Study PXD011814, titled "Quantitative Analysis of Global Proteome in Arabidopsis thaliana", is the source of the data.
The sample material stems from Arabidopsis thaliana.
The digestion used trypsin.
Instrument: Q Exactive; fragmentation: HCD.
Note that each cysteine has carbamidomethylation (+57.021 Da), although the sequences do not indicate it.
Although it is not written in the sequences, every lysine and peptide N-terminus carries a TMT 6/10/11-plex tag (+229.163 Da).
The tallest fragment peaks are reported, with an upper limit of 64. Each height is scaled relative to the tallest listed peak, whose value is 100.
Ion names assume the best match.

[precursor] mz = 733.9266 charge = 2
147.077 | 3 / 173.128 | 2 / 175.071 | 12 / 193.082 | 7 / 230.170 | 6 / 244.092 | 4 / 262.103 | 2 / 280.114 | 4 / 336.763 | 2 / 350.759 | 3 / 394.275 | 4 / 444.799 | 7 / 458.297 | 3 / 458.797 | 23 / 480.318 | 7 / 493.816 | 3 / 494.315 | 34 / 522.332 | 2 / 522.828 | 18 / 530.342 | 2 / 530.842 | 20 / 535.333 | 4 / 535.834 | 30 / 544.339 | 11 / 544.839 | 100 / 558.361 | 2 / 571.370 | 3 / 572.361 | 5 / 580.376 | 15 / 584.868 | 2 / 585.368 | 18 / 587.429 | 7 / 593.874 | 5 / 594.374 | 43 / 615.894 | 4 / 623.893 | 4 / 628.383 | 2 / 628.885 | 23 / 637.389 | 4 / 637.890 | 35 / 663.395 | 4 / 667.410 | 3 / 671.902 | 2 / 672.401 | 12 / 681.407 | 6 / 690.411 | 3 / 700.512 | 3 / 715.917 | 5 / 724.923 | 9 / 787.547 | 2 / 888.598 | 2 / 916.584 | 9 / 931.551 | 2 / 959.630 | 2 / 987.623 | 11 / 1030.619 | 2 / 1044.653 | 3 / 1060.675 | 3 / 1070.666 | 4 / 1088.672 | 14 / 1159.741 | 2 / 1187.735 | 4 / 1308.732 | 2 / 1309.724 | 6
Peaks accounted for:
- 193.082: y2 +SS
- 280.114: y3 +S
- 587.429: b1 +K
- 700.512: b2 +L
- 787.547: b3 +S
- 916.584: b4 +E
- 987.623: b5 +A
- 494.315: b5++
- 1088.672: b6 +T
- 544.839: b6++
- 1187.735: b7 +V
- 594.374: b7++
- 637.890: b8++ +S
- 681.407: b9++ +S
- 175.071: y2-H2O
- 262.103: y3-H2O
- 1070.666: b6-H2O
- 535.834: b6-H2O++
- 585.368: b7-H2O++
- 628.885: b8-H2O++
- 672.401: b9-H2O++
- 959.630: a5
- 1060.675: a6
- 1159.741: a7
- 724.923: p-H2O++
- 230.170: whole tag
Best hit: KLSEATVSSS
Confidence: 99%
Formula: C57[13C]8H113N13[15N]2O22
Backbone bonds with an ion: 9 of 9
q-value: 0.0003
Observed mass: 1465.839 Da
Order not shown by the fragments: none